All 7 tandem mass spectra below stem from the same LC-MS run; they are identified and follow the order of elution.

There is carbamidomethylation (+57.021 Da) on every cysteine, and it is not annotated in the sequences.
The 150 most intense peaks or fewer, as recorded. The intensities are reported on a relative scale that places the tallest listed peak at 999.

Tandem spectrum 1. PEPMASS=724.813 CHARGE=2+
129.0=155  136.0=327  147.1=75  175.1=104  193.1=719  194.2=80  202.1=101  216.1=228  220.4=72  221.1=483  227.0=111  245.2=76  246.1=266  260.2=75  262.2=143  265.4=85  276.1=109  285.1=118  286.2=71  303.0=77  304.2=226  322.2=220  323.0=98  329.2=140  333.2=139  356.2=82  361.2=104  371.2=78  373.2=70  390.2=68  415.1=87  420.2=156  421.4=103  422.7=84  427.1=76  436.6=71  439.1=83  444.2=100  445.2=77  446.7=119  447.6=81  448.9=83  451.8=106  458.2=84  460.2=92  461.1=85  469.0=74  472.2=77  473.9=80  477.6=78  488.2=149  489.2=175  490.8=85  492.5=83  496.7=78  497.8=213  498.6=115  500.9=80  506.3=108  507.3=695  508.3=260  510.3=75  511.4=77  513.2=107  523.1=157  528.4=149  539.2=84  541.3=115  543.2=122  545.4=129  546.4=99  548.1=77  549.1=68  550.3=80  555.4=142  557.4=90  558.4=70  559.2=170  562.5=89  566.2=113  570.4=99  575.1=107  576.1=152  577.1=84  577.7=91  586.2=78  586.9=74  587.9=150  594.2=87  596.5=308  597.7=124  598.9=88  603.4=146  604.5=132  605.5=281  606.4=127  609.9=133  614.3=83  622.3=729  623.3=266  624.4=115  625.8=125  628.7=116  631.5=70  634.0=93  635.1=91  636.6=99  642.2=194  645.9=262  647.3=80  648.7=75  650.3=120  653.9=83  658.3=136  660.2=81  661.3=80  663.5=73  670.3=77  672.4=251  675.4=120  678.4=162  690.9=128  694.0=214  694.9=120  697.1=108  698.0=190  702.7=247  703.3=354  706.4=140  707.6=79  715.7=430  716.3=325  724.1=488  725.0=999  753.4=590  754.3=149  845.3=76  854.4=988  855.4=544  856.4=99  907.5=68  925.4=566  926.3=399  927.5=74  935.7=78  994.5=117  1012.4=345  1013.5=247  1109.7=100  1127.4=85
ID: GYTNSATMDSSASR at M+1
Reliability: 99%
Chemical formula: C56H90N18O25S; Calculated mass: 1446.6045 Da; Order taken from the database: G1-Y2
Matched peaks:
175.1 y1 +R
262.2 y2 +S
333.2 y3 +A
420.2 y4 +S
507.3 y5 +S
622.3 y6 +D
753.4 y7 +M
854.4 y8 +T
925.4 y9 +A
1012.4 y10 +S
221.1 b2 +GY
322.2 b3 +T
594.2 b6 +NSA
245.2 y2-NH3
489.2 y5-H2O
907.5 y9-H2O
994.5 y10-H2O
304.2 b3-H2O
506.3 b5-NH3
193.1 a2
715.7 p-H2O^2
716.3 p-NH3^2
136.0 imm Y
508.3 y5 isotope
623.3 y6 isotope
754.3 y7 isotope
855.4 y8 isotope
926.3 y9 isotope
1013.5 y10 isotope

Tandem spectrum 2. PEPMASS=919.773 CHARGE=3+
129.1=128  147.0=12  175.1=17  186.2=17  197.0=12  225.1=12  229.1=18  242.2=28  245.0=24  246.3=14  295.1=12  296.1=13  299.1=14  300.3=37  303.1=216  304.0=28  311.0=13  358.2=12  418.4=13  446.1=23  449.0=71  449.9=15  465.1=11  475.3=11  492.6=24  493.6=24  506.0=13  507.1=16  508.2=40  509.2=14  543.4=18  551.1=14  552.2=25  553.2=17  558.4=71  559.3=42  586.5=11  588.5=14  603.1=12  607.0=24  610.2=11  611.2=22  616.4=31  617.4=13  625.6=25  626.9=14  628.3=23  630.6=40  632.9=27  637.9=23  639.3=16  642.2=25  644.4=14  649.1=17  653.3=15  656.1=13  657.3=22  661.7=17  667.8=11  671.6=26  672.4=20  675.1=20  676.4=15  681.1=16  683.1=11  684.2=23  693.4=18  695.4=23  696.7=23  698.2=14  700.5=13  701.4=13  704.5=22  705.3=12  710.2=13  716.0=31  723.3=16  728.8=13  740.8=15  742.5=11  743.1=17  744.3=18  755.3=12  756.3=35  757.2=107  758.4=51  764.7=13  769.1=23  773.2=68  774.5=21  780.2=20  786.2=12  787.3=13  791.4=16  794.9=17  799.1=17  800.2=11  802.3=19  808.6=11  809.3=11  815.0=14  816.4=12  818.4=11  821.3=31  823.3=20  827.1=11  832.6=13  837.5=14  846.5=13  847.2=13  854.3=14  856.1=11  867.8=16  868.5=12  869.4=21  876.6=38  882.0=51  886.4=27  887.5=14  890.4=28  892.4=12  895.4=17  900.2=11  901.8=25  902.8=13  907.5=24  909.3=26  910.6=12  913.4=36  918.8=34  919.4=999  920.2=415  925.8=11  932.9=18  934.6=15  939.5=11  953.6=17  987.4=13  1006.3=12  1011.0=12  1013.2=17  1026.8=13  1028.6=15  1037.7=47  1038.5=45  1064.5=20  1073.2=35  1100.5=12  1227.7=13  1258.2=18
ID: LKGPSEATGCDIYGKCEFANPGASVK at M+1
Reliability: 90%
Chemical formula: C118H186N32O40S2; Calculated mass: 2755.2946 Da; Order taken from the database: P4-E6, T8-D11, I12-Y13, G14-E17, F18-N20, P21-S24
Matched peaks:
147.0 y1 +K
246.3 y2 +V
558.4 y6
890.4 y9 +FAN
821.3 y15^2
1037.7 y19^2
1073.2 y20^2 +A
1258.2 y24^2
882.0 y25^3 +K
299.1 b3 +LKG
696.7 b13^2
129.1 y1-H2O
229.1 y2-NH3
913.4 p-H2O^3

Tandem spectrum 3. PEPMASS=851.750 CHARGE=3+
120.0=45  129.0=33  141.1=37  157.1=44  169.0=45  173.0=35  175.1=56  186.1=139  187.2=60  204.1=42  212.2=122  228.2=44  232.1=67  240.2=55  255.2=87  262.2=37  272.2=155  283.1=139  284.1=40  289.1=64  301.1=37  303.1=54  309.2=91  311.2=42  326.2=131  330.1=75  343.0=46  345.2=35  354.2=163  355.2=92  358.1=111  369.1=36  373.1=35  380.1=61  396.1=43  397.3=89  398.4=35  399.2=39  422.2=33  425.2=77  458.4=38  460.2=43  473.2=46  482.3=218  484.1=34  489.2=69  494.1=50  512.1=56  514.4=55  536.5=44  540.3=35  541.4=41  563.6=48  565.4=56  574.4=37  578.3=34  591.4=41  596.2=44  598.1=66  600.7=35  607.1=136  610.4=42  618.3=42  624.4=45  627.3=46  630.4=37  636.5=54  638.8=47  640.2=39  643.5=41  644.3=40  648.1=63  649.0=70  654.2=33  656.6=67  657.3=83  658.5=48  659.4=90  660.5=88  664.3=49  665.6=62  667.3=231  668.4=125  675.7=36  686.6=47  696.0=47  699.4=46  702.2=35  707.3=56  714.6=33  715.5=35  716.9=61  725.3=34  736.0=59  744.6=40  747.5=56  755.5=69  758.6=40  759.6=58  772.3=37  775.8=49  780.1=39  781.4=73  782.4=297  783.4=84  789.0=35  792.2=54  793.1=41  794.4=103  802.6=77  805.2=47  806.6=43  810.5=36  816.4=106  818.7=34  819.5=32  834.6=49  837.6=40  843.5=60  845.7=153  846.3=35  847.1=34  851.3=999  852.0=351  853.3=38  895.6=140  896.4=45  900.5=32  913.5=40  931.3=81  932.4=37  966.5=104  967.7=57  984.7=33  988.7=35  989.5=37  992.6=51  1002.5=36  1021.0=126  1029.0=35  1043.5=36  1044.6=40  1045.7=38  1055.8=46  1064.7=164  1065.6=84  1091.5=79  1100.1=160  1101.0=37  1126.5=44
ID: GGPAAASGWREGDTICAIDGQPIPR at M+1
Reliability: 99%
Chemical formula: C108H170N34O36S; Calculated mass: 2551.2238 Da; Order taken from the database: G1-P3, W9-D13, T14-C16, P22-I23
Matched peaks:
175.1 y1 +R
272.2 y2 +P
482.3 y4 +PI
610.4 y5 +Q
667.3 y6 +G
782.4 y7 +D
895.6 y8 +I
966.5 y9 +A
992.6 y17^2
1021.0 y18^2 +G
1064.7 y19^2 +S
1100.1 y20^2 +A
212.2 b3 +GGP
283.1 b4 +A
354.2 b5 +A
425.2 b6 +A
607.1 b13^2
794.4 b16^2 +TIC
157.1 y1-H2O
255.2 y2-NH3 or a4
845.7 p-H2O^3
668.4 y6 isotope
783.4 y7 isotope
896.4 y8 isotope
967.7 y9 isotope

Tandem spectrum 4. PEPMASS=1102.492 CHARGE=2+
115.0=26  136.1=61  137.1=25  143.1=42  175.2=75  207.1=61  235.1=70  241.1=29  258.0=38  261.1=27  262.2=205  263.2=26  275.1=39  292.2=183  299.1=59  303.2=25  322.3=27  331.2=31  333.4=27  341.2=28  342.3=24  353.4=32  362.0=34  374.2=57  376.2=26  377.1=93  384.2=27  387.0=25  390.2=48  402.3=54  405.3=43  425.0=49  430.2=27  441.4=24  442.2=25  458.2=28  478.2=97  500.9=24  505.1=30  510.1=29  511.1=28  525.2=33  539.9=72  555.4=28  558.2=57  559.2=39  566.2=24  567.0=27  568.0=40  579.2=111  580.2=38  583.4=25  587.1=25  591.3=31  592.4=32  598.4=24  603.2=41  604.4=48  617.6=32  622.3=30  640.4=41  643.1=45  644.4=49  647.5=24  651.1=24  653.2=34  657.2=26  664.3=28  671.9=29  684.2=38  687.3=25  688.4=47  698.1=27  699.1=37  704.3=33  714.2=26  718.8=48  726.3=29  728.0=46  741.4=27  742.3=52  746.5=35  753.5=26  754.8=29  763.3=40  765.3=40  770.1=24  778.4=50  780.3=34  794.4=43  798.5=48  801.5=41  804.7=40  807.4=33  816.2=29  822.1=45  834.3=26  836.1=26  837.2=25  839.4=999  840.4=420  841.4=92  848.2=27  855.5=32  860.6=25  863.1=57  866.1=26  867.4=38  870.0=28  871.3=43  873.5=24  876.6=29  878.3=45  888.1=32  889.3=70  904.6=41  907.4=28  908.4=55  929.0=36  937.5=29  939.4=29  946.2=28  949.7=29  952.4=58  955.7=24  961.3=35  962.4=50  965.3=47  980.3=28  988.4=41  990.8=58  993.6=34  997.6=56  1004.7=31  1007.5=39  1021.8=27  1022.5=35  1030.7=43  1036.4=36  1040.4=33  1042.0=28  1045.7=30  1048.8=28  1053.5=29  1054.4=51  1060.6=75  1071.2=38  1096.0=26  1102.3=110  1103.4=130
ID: AYGICGGN(+0.98)GQCLIPYTTDSR
Reliability: 90%
Chemical formula: C92H142N26O33S2; Calculated mass: 2202.9674 Da; Order taken from the database: A1-Y2, C5-G6, G7-L12
Matched peaks:
175.2 y1 +R
262.2 y2 +S
377.1 y3 +D
478.2 y4 +T
579.2 y5 +T
742.3 y6 +Y
839.4 y7 +P
952.4 y8 +I
235.1 b2 +AY
292.2 b3 +G
405.3 b4 +I
622.3 b6 +CG
834.3 b9-NH3
207.1 a2
136.1 imm Y
580.2 y5 isotope
840.4 y7 isotope

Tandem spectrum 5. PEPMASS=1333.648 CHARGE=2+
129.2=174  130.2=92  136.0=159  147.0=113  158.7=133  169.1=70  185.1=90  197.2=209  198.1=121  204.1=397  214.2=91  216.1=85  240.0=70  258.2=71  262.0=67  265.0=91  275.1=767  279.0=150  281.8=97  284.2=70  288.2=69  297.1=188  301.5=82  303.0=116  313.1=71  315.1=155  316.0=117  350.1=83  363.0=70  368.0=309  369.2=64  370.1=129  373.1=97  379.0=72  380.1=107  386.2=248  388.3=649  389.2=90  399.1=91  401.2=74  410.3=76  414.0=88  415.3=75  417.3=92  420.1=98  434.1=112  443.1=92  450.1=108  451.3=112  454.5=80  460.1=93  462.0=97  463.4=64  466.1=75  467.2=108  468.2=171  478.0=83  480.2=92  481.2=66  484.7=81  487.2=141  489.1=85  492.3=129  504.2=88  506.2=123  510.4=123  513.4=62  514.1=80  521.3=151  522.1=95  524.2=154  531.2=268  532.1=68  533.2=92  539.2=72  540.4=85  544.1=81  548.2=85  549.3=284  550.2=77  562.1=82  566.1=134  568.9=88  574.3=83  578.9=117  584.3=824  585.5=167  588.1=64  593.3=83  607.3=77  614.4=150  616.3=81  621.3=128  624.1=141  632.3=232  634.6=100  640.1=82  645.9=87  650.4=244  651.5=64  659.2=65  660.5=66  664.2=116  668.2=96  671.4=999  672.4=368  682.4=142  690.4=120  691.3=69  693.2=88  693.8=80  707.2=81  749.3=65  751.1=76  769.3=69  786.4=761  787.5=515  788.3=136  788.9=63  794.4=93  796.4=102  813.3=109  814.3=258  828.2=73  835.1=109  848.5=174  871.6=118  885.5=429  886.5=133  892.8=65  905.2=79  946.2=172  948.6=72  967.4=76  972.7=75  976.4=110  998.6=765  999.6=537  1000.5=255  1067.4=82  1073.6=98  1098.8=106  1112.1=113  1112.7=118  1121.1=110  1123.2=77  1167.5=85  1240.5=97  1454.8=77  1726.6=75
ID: ASGSTYTYDTTNYEILVDSPVLAGK at M+1
Reliability: 90%
Runners-up: ASGSTYTYDTTN(+0.98)YEILVDSPVLAGK [5%]
Chemical formula: C118H181N27O43; Calculated mass: 2664.2807 Da; Source protein: Peptidase M61 (N4G62_17410, A0ABU5LV56); Order taken from the database: A1-G3, T5-T7, Y8-D9, T10-I15
Matched peaks (best match):
147.0 y1 +K
204.1 y2 +G
275.1 y3 +A
388.3 y4 +L
487.2 y5 +V
584.3 y6 +P
671.4 y7 +S
786.4 y8 +D
885.5 y9 +V
998.6 y10 +L
216.1 b3 +ASG
303.0 b4 +S
668.2 b7 +TYT
946.2 b9 +YD
258.2 y3-NH3
386.2 b5-H2O
549.3 b6-H2O
813.3 b8-H2O
539.2 a6
136.0 imm Y
389.2 y4 isotope
585.5 y6 isotope
672.4 y7 isotope
886.5 y9 isotope
999.6 y10 isotope

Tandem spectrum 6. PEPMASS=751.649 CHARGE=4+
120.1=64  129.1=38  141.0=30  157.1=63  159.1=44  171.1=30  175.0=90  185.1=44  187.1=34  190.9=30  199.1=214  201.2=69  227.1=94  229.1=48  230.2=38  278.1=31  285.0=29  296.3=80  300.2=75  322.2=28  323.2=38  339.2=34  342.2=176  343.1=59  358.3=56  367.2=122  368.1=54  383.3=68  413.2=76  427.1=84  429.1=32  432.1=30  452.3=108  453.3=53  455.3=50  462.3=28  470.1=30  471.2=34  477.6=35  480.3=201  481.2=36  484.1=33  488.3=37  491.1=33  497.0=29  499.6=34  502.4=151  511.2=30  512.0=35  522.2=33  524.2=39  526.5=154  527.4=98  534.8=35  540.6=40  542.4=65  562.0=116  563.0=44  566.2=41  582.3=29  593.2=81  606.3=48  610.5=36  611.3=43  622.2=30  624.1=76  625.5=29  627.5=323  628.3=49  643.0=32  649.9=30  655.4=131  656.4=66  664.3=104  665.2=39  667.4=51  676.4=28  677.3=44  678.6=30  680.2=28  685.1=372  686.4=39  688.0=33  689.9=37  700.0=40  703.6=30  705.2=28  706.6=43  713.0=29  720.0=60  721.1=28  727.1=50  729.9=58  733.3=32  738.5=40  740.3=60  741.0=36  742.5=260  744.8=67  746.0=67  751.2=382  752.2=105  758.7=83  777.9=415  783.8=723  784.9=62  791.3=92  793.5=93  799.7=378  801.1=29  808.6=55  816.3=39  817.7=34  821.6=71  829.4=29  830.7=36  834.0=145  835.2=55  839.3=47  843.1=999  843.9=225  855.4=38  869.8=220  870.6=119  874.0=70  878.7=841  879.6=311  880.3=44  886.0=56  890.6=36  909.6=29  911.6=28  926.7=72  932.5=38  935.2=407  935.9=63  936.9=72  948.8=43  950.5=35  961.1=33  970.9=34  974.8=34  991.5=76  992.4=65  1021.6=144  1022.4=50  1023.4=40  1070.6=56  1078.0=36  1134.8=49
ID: LLDLAEPPTAILASNDDMAAATVAVAHRR at M+1
Reliability: 99%
Chemical formula: C129H216N38O42S; Calculated mass: 3001.5655 Da; Order taken from the database: L4-E6, P7-T9, T22-R28
Matched peaks:
175.0 y1 +R
909.6 y8
562.0 y11^2 +AAA
627.5 y12^2 +M
742.5 y14^2 +DD
799.7 y15^2 +N
843.1 y16^2 +S
878.7 y17^2 +A
935.2 y18^2 +L
783.8 y23^3
227.1 b2 +LL
342.2 b3 +D
655.4 b6 +LAE
950.5 b9 +PPT
1021.6 b10 +A
834.0 y16-H2O^2
199.1 a2
526.5 y10^2 or b5
685.1 y20^3 or y13^2
656.4 b6 isotope
1022.4 b10 isotope

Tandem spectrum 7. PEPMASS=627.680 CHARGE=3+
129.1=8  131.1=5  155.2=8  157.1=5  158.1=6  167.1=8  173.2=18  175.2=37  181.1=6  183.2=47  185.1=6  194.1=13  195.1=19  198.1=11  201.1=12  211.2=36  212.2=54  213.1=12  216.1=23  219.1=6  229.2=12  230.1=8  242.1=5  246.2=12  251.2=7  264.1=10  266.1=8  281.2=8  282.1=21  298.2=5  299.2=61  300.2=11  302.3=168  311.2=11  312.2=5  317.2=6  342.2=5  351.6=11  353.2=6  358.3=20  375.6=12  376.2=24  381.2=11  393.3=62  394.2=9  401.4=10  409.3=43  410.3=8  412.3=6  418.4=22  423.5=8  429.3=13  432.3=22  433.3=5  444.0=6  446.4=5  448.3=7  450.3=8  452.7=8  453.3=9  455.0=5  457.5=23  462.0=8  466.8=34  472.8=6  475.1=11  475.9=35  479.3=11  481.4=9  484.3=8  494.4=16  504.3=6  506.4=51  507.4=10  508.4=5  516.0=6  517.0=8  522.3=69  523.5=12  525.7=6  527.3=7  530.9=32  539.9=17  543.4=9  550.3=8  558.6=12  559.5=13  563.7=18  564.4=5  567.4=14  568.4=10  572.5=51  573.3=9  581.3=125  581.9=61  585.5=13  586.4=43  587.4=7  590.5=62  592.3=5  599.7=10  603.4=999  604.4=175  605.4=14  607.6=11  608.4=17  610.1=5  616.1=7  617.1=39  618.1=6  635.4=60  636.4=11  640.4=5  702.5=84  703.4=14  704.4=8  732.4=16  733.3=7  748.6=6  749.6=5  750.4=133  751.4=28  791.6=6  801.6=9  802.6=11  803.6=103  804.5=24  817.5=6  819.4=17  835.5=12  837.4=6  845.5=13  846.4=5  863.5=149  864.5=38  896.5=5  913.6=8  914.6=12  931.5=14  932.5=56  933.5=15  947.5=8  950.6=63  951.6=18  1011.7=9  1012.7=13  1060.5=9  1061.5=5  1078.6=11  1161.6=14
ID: N(+0.98)GVHILDLSQTVPLFAR
Reliability: 98%
Chemical formula: C85H137N23O25; Calculated mass: 1880.0156 Da; Order taken from the database: N1-H4, F15-A16
Matched peaks:
175.2 y1 +R
393.3 y3 +FA
506.4 y4 +L
603.4 y5 +P
302.3 y5^2
702.5 y6 +V
803.6 y7 +T
409.3 b4
522.3 b5 +I
635.4 b6 +L
750.4 b7 +D
863.5 b8 +L
432.3 b8^2
950.6 b9 +S
475.9 b9^2
590.5 b11^2 +QT
586.4 y5-NH3
932.5 b9-H2O
530.9 b10-H2O^2
581.3 b11-H2O^2
394.2 y3 isotope
410.3 b4 isotope
507.4 y4 isotope
587.4 y5-NH3 isotope
604.4 y5 isotope
636.4 b6 isotope
703.4 y6 isotope
751.4 b7 isotope
804.5 y7 isotope
864.5 b8 isotope
933.5 b9-H2O isotope
951.6 b9 isotope

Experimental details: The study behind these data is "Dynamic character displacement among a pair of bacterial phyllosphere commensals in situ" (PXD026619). The study's record names Rhizobium sp. Leaf68 and Sphingomonas sp. Leaf257. Protease: trypsin. Recorded with HCD fragmentation (instrument: Orbitrap Fusion). Fragments were measured at unit resolution, so match them within 0.5 m/z.